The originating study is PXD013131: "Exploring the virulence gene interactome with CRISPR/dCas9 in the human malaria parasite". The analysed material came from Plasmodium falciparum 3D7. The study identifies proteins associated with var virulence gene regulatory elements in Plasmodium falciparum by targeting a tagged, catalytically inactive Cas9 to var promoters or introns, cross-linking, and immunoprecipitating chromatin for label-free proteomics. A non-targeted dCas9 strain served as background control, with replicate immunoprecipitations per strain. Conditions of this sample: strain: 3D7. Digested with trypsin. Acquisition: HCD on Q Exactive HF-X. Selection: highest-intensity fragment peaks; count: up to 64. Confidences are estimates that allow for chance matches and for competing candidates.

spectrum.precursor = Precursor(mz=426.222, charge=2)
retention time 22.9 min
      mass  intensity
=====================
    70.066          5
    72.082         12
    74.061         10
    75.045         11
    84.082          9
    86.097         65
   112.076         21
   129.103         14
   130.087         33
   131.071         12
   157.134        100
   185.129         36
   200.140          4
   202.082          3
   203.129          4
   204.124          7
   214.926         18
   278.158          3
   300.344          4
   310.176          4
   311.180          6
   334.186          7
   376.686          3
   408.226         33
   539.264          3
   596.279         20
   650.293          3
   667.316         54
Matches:
#1 ALAGNYSR | 90%
Bond coverage: 3 of 7
Source protein: Succinyl-CoA ligase, putative (PF3D7_1437700, Q8IL89)
Taxon: Plasmodium falciparum
Observed mass: 850.429 Da
Assignments: 86.097 is imm(L/I); 157.134 is a2; 185.129 is b2; 539.264 is y4; 596.279 is y5; 650.293 is y6-NH3; 667.316 is y6